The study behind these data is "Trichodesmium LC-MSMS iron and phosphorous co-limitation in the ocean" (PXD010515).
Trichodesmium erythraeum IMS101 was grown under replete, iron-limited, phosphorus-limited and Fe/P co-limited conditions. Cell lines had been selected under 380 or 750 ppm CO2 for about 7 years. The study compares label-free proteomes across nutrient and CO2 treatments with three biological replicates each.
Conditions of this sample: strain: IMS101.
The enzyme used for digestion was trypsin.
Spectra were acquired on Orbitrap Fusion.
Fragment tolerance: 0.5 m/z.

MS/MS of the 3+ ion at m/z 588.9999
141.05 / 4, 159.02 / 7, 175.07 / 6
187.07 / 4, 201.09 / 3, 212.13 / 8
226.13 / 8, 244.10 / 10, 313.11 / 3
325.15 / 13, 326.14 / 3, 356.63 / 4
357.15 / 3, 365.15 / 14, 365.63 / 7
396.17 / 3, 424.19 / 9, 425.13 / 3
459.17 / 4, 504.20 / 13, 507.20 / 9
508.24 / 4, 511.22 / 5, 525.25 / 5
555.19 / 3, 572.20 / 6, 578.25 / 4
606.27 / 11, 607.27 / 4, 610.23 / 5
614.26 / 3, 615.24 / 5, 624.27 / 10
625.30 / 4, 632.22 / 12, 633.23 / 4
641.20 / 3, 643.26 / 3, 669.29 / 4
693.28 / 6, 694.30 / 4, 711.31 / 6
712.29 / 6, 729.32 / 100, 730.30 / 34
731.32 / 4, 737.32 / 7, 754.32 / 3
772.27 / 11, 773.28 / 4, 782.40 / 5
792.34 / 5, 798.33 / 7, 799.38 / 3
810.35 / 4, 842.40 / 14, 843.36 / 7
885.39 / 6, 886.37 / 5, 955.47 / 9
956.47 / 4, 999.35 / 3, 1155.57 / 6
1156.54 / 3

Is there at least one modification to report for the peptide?
Nope.

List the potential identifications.
1. ADPNLVTVILPQSLER, 99%

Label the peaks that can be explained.
y1 +R (175.07), y4 +SLE (504.20), y5 +Q (632.22), y6 +P (729.32), y6 2+ (365.15), y7 +L (842.40), y8 +I (955.47), y10 +TV (1155.57), y10 2+ (578.25), b2 +AD (187.07), b5 +PNL (511.22), b6 +V (610.23), b8 +TV (810.35), y5-H2O (614.26), y5-NH3 (615.24), y6-NH3 (712.29), b7-H2O (693.28), b8-H2O (792.34), a2 (159.02), y5 iso1 (633.23), y6 iso1 (730.30), y7 iso1 (843.36), y8 iso1 (956.47), y10 iso1 (1156.54)

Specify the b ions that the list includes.
b2, b5, b6 and b8.

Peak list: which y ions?
y1, y4, y5, y6, y7, y8 and y10.